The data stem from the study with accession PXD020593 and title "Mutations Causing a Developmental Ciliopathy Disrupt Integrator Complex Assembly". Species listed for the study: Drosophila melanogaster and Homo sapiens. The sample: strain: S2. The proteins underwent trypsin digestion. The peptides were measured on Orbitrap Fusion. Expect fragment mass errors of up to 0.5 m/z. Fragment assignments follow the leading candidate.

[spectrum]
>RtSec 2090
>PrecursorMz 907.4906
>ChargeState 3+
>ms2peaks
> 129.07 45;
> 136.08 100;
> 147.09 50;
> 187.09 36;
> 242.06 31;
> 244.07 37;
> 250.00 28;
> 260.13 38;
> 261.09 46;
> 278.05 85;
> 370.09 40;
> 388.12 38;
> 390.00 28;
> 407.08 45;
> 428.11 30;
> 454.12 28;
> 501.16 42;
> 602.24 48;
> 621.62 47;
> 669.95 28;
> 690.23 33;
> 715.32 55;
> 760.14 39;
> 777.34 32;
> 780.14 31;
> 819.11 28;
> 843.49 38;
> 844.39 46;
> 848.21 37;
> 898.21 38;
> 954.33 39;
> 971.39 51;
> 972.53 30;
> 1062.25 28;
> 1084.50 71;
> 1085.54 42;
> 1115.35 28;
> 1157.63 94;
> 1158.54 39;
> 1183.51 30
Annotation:
* 129.07 = y1-H2O
* 136.08 = imm. Y
* 147.09 = y1
* 242.06 = y2-H2O
* 250.00 = a2
* 260.13 = y2
* 278.05 = b2
* 370.09 = y3-H2O
* 388.12 = y3
* 390.00 = b3-NH3
* 407.08 = b3
* 501.16 = y4
* 602.24 = y5
* 715.32 = y6
* 819.11 = b14²⁺
* 843.49 = y7
* 971.39 = y8
* 972.53 = y8 iso1
* 1084.50 = y9
* 1085.54 = y9 iso1
* 1157.63 = y20²⁺
* 1183.51 = y10
Rank 1: YNEPDSQIYKDALVLQQLTLQLK
Est. probability: 99%
Mods: none
Formula: C123H198N30O39
Mass error: +2.5 ppm
Intensity explained: 62%
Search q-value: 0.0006
Residues whose order the peaks leave open: Y1-N2, P4-L13